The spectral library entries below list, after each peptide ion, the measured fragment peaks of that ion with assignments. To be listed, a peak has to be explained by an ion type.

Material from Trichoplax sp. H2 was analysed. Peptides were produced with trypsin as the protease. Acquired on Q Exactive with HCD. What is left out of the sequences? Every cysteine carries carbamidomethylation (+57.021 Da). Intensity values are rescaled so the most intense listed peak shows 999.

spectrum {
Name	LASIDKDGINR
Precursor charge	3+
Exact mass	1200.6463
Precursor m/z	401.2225
idx | mass/charge | intensity | label
1 | 84.08 | 126 | Imm-K-NH3
2 | 86.10 | 999 | Imm-L/I
3 | 157.13 | 252 | a2
4 | 173.13 | 320 | int(SI-CO)
5 | 175.12 | 93 | y1
6 | 183.11 | 14 | int(SI-H2O)
7 | 185.13 | 117 | b2
8 | 201.12 | 62 | int(SI)
9 | 244.13 | 56 | int(DK)
10 | 254.15 | 19 | b3-H2O
11 | 351.70 | 59 | y6^2
12 | 409.21 | 95 | y7^2
13 | 459.27 | 133 | y4
14 | 465.75 | 64 | y8^2
15 | 509.27 | 123 | y9^2
16 | 544.79 | 46 | y10^2
17 | 574.29 | 136 | y5
18 | 817.42 | 148 | y7
}
ID confidence: 99%